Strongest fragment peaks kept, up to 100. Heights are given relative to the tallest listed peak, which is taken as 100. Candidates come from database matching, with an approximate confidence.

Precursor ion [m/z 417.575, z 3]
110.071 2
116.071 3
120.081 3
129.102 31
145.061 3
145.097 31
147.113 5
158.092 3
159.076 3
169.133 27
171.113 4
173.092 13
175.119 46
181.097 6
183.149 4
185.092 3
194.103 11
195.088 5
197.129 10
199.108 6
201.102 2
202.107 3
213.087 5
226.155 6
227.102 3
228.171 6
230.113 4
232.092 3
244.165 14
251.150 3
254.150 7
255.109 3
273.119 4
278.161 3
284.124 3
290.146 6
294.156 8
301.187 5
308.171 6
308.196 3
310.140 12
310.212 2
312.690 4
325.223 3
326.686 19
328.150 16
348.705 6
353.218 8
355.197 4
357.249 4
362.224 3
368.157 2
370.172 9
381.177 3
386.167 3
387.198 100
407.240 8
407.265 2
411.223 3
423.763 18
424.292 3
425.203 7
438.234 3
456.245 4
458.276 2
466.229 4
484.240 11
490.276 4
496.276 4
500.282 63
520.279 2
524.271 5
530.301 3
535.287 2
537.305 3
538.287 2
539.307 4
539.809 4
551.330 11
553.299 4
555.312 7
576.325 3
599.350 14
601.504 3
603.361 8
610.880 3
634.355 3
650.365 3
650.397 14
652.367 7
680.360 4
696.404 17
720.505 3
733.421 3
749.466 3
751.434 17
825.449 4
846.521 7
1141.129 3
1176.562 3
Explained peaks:
y1+	175.119
y2+	290.146
y3+	387.198
y3++	194.103
y4+	500.282
y5+	599.350
y6+	696.404
y6++	348.705
y7+	825.449
y10++	576.325
b2+	228.171
b3+	325.223
b5+	555.312
b5++	278.161
b6+	652.367
b6++	326.686
b7+	751.434
y1-NH3+	158.092
y2-NH3+	273.119
y3-NH3+	370.172
b3-NH3+	308.196
b5-H2O+	537.305
b5-NH3+	538.287
b6-H2O+	634.355
b7-H2O+	733.421
int(PV-CO)	169.133
int(PT-CO)	171.113
int(PT-H2O)	181.097
int(PD-CO)	185.092
int(PV)	197.129
int(PT)	199.108
int(PD)	213.087
int(KP)	226.155
int(EP)	227.102
int(PTE-H2O)	310.140
int(PVL)	310.212
int(PTE)	328.150
int(PVLP)	407.265
int(PTEP)	425.203
int(KPTE)	456.245
int(PTEPV)	524.271
Rank 1: VKPTEPVLPDR
Conf.: 99%
Modifications: none
Elemental formula: C56H95N15O17
Calculated monoisotopic mass: 1249.7030 Da
Matched intensity: 59%
From protein: WSC domain-containing protein (CHLRE_10g421150v5, A0A2K3D969)
Residues: 293-303
Order not shown by the fragments: none

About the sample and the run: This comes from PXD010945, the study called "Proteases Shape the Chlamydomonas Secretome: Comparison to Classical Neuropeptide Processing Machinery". The analysed material came from Chlamydomonas reinhardtii. Soluble mating secretome separated by SDS-PAGE, gel slices in-gel digested with trypsin; nanoUPLC C18 reversed-phase, 3-35% acetonitrile gradient, Orbitrap Fusion DDA; Mascot search. Conditions of this sample: material: soluble secretome of mating gametes; extract: SDS-PAGE gel slice, tryptic digest. Peptides were generated by digestion with trypsin. Acquisition was done on Orbitrap Fusion.